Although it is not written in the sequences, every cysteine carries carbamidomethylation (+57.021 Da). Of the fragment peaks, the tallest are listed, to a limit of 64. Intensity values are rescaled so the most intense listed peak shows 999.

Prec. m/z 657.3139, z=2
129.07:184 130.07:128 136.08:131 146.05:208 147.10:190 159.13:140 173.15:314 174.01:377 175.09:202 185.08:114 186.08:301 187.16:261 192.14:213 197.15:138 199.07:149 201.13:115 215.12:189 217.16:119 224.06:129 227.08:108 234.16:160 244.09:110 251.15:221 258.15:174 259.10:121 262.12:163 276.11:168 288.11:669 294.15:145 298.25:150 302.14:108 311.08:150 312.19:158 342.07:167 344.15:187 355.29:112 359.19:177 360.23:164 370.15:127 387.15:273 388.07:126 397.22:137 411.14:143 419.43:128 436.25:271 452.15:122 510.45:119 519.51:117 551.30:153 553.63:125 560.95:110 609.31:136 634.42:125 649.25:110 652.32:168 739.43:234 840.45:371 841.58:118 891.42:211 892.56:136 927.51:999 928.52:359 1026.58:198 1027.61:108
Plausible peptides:
* (ac)-MNVSTSTFQTR: 99%
Modifications: acetylation on the N-terminus
Monoisotopic mass: 1312.6082 Da
Error: +3.9 ppm
Order not shown by the fragments: F8-Q9
Interpreted peaks: a1 = 146.05, b1 = 174.01, y1 = 175.09, y2-H2O = 258.15, y2 = 276.11, b2 = 288.11, a3 = 359.19, b3-NH3 = 370.15, b3 = 387.15, y4 = 551.30, y5 = 652.32, y6 = 739.43, y7 = 840.45, y7 iso1 = 841.58, y8 = 927.51, y8 iso1 = 928.52, y9 = 1026.58, y9 iso1 = 1027.61

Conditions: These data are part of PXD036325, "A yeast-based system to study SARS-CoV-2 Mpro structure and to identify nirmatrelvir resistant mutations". Species in the dataset: Saccharomyces cerevisiae and Caenorhabditis elegans. Sample details: strain: BY4741 pdr5 deletion; material: whole-cell lysate; medium: SC-Ura with 2% galactose; time: 6 h galactose induction. Mass spectrometer used: Orbitrap Fusion Lumos. The fragment scans are low resolution (about ±0.5 m/z).